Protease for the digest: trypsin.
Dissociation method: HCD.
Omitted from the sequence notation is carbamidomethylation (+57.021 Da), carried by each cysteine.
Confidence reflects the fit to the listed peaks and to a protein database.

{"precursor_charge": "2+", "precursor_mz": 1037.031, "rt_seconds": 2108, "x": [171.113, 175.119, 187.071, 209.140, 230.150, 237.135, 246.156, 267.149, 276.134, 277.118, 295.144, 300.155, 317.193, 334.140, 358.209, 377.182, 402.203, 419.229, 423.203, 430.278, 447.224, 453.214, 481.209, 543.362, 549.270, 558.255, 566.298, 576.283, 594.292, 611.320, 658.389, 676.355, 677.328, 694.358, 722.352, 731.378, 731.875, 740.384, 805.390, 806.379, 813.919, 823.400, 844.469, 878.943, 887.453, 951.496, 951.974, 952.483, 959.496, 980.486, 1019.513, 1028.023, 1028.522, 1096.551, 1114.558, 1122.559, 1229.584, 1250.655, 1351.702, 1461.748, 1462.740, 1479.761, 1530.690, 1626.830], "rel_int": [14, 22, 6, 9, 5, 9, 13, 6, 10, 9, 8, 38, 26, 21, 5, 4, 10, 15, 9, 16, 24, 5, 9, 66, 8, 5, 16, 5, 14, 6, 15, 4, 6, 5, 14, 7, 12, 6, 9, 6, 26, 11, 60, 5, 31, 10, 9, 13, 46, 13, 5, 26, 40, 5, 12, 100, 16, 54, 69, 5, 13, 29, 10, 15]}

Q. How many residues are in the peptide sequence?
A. The peptide has 17 residues.

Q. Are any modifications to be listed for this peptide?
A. No reportable modification.

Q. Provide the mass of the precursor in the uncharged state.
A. First m/z − 1.00728, then × 2: 2072.047 Da.

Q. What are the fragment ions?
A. {"175.119": "y1", "246.156": "y2", "317.193": "y3", "430.278": "y4", "543.362": "y5", "658.389": "y6", "844.469": "y7", "959.496": "y8", "1122.559": "y9", "1250.655": "y10", "1351.702": "y11", "676.355": "y11 2+", "1479.761": "y12", "740.384": "y12 2+", "1626.830": "y13", "813.919": "y13 2+", "887.453": "y14 2+", "951.974": "y15 2+", "980.486": "y16 2+", "171.113": "b2", "300.155": "b3", "447.224": "b4", "594.292": "b5", "722.352": "b6", "823.400": "b7", "951.496": "b8", "1114.558": "b9", "1229.584": "b10", "1530.690": "b12", "1461.748": "y12-H2O", "1462.740": "y12-NH3", "731.378": "y12-H2O 2+", "731.875": "y12-NH3 2+", "576.283": "b5-H2O", "805.390": "b7-H2O", "806.379": "b7-NH3", "1096.551": "b9-H2O", "549.270": "b9-NH3 2+", "419.229": "a4", "566.298": "a5", "694.358": "a6", "1028.023": "prec-H2O 2+", "1028.522": "prec-NH3 2+", "187.071": "int. GE", "230.150": "int. TK", "267.149": "int. FF-CO", "276.134": "int. FQ", "277.118": "int. EF", "295.144": "int. FF", "334.140": "int. GEF", "358.209": "int. QTK", "377.182": "int. FQT", "423.203": "int. FFQ", "481.209": "int. GEFF", "952.483": "y15 2+ iso1"}

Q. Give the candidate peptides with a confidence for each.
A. {"LGEFFQTKYDWDLLAAR": 0.99}

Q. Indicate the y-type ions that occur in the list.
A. y1, y2, y3, y4, y5, y6, y7, y8, y9, y10, y11, y12, y13, y14, y15 and y16.

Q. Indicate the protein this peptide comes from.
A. 116 kDa U5 small nuclear ribonucleoprotein component (EFTUD2, Q15029), residues 714 to 730.

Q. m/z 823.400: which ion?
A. The peak at m/z 823.400 belongs to b7, i.e. the first 7 residues (LGEFFQT), charge 1+.